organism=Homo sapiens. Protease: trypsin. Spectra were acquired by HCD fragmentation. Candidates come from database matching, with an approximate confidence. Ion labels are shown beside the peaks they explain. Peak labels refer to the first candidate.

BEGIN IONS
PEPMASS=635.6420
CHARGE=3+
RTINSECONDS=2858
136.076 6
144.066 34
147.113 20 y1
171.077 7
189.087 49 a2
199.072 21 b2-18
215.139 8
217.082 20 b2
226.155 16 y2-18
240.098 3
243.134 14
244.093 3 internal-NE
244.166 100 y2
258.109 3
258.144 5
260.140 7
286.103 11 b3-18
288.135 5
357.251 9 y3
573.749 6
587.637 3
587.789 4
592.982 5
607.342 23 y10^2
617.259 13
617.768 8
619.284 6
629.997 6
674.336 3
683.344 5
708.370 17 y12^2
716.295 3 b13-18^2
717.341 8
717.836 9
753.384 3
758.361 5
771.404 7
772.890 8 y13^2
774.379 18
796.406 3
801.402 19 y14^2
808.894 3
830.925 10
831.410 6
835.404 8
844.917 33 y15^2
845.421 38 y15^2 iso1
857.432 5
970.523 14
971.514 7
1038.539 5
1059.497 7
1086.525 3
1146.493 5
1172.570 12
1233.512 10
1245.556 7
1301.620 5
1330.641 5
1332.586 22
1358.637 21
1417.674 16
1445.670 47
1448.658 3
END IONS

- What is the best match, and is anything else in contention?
  DTSGESDVRC(cam)VNEVIPK [99%]

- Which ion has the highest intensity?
  That peak, m/z 244.166, is y2: the last 2 residues (PK), charge 1+.

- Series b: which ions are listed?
  b2.